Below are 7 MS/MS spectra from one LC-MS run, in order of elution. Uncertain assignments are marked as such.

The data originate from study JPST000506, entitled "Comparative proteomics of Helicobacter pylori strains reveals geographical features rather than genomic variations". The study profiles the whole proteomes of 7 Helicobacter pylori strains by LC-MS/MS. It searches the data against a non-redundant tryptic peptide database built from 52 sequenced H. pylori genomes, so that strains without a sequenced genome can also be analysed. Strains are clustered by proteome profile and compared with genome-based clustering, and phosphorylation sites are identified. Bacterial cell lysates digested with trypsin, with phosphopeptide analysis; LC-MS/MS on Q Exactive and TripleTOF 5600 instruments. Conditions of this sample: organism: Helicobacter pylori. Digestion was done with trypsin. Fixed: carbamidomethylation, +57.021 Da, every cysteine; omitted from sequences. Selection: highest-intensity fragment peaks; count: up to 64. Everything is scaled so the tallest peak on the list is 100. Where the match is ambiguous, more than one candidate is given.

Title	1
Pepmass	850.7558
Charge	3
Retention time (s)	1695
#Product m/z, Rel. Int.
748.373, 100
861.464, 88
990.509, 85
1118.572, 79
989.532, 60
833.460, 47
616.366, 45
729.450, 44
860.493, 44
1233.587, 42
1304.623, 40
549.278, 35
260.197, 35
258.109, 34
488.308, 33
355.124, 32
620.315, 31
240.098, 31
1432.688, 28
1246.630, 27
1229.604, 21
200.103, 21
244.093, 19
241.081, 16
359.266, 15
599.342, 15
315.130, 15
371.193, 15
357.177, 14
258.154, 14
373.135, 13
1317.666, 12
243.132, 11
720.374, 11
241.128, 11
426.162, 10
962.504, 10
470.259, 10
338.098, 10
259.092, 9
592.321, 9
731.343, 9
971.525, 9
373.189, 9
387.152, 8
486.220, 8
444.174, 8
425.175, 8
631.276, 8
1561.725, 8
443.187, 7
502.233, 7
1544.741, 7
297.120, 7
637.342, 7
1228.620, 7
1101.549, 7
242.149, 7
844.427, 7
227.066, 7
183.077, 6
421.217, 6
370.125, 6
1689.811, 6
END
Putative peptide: TRYQAQIEQDAQEEMIQEVLK (confidence 99%)
Mass error: +0.9 ppm | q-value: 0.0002 | Protein: Trigger factor (tig, P56420) | Organism: Helicobacter pylori
Peak identities:
y2	260.20
y3	359.27
y4	488.31
y5	616.37
y6	729.45
y7	860.49
y8	989.53
y10	1246.63
y11	1317.67
y14	1689.81
b2	258.15
b3	421.22
b4	549.28
b5	620.32
b6	748.37
b7	861.46
b8	990.51
b10	1233.59
b11	1304.62
b12	1432.69
b13	1561.73
y5-NH3	599.34
y8-H2O	971.53
y10-H2O	1228.62
y10-NH3	1229.60
b2-NH3	241.13
b6-NH3	731.34
b7-NH3	844.43
a5	592.32
a6	720.37
a7	833.46
a8	962.50
int QA	200.10
int EQ-H2O	240.10
int EE-H2O	241.08
int QI	242.15
int IE	243.13
int QD	244.09
int EQ	258.11
int EE	259.09
int QDA	315.13
int EQD-H2O	355.12
int QEV	357.18
int QIE	371.19
int EQD	373.14
int MIQ	373.19
int QEE	387.15
int QDAQ	443.19
int EQDA	444.17
int IQEV	470.26
int IEQD	486.22
int EMIQ	502.23

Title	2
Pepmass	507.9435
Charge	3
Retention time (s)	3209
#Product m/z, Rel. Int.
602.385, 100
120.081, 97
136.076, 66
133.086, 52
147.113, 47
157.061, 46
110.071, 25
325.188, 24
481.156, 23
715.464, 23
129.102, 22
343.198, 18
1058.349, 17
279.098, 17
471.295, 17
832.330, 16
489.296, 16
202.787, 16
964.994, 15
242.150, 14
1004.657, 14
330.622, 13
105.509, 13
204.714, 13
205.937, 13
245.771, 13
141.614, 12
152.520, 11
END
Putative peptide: SDYDVNLLIQTIK (confidence 90%)
Mass error: +0.0 ppm | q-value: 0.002
Peak identities:
y1	147.11
y4	489.30
y5	602.39
y6	715.46
b4	481.16
y1-H2O	129.10
y4-H2O	471.30
int IQT-H2O	325.19
int IQT	343.20
imm(Y)	136.08

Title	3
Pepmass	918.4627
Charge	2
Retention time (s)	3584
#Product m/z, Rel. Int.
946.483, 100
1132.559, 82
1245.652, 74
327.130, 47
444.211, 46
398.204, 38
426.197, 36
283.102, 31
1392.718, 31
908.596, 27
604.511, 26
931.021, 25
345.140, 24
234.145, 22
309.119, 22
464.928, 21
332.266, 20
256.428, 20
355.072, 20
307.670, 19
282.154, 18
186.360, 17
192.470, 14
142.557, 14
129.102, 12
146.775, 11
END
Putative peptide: ETNVFLWGDDQIALSK (confidence 90%)
Mass error: +0.4 ppm | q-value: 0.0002 | Protein: Large ribosomal subunit protein uL10 (rplJ, Q9ZK22) | Organism: Helicobacter pylori
Peak identities:
y2	234.15
y9	946.48
y10	1132.56
y11	1245.65
y12	1392.72
b3	345.14
b4	444.21
y1-H2O	129.10
b3-H2O	327.13
b4-H2O	426.20

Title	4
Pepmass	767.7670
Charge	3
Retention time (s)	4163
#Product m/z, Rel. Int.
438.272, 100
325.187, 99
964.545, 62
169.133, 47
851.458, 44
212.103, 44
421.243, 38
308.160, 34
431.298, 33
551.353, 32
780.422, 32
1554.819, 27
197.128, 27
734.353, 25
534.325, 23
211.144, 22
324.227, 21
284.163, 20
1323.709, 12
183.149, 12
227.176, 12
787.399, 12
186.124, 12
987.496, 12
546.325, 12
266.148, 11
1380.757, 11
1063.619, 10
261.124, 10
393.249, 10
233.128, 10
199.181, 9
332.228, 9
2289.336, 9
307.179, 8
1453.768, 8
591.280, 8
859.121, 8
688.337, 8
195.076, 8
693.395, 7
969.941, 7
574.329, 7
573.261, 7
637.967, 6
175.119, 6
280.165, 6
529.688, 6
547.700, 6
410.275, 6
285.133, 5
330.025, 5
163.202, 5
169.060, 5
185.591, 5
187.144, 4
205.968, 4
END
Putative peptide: NPLLIPVSSGPYVIASFDVGKK (confidence 99%)
Mass error: +0.5 ppm | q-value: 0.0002
Peak identities:
y3	332.23
y4	431.30
y5	546.33
y6	693.40
y7	780.42
y8	851.46
y9	964.55
y10	1063.62
y12	1323.71
y13	1380.76
y15	1554.82
b2	212.10
b3	325.19
b4	438.27
b5	551.35
b2-NH3	195.08
b3-H2O	307.18
b3-NH3	308.16
b4-NH3	421.24
b5-NH3	534.33
a4	410.28
int PV-CO	169.13
int PL-CO	183.15
int GK	186.12
int PV	197.13
int LL-CO	199.18
int PL	211.14
int LL	227.18
int PY-CO	233.13
int PY	261.12
int PVS-H2O	266.15
int PVS	284.16
int PLL	324.23

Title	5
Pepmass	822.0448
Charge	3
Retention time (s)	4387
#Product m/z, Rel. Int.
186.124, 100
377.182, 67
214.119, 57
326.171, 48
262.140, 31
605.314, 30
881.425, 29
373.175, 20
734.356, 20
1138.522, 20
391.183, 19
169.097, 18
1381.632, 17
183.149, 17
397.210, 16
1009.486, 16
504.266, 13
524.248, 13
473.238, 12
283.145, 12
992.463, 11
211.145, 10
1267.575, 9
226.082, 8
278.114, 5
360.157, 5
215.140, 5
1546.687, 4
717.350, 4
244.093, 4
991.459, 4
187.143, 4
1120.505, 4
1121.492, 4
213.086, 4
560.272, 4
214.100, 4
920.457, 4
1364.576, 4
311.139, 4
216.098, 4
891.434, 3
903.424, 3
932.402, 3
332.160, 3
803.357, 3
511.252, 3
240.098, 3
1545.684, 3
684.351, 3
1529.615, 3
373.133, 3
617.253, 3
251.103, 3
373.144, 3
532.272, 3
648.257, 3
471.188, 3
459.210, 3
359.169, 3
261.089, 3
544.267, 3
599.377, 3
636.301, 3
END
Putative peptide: NVYFPLDAYNEEQFETLEDK (confidence 99%)
Mass error: +0.3 ppm | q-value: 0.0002
Peak identities:
y2	262.14
y3	391.18
y4	504.27
y5	605.31
y6	734.36
y7	881.43
y8	1009.49
y9	1138.52
y10	1267.58
b2	214.12
b3	377.18
b4	524.25
b8	920.46
y3-H2O	373.18
y8-NH3	992.46
y9-H2O	1120.51
y9-NH3	1121.49
y11-NH3	1364.58
b3-H2O	359.17
b3-NH3	360.16
b8-NH3	903.42
a2	186.12
int PL-CO	183.15
int TL-CO	187.14
int PL	211.15
int TL	215.14
int NE-CO	216.10
int NE-H2O	226.08
int NE	244.09
int YN	278.11
int YF-CO	283.15
int YF	311.14
int PLD	326.17
int NEE	373.13
int PLDA	397.21
int TLED	459.21
int FPLD	473.24
int PLDAY	560.27

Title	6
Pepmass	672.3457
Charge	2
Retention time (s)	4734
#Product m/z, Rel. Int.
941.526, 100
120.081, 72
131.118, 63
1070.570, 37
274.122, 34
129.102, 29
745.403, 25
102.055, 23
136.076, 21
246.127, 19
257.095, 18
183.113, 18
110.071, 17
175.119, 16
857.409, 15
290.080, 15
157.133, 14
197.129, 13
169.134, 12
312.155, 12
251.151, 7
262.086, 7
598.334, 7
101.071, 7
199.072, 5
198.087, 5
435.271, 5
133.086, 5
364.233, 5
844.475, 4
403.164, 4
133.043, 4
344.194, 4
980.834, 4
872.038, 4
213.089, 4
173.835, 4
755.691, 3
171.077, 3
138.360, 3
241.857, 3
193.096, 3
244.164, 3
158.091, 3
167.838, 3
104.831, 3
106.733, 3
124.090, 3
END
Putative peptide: LCEPVFYFLR (confidence 99%)
Mass error: +1.8 ppm | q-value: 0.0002
Peak identities:
y1	175.12
y3	435.27
y4	598.33
y5	745.40
y6	844.48
y7	941.53
y8	1070.57
b2	274.12
b3	403.16
y1-NH3	158.09
a2	246.13
int PV-CO	169.13
int PV	197.13
int CE-CO	262.09
int CE	290.08
int PVF	344.19
imm(E)	102.06
imm(F)	120.08
imm(C(cam))	133.04
imm(Y)	136.08

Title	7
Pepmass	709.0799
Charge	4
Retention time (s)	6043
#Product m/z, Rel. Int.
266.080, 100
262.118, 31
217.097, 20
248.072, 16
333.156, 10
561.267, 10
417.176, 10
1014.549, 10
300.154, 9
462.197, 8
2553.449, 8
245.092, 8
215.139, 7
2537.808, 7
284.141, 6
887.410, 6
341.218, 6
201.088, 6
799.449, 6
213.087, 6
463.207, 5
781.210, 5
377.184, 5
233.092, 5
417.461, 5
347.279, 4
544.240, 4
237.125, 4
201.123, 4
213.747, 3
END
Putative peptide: FNAEVFPWESKPHPFEFITTYSC (confidence 60%)
Peak identities:
y2	266.08
b2	262.12
b3	333.16
b4	462.20
b5	561.27
y2-H2O	248.07
b2-NH3	245.09
b5-NH3	544.24
int AE	201.09
int IT	215.14
int PW	284.14
int AEV	300.15
b4 13C	463.21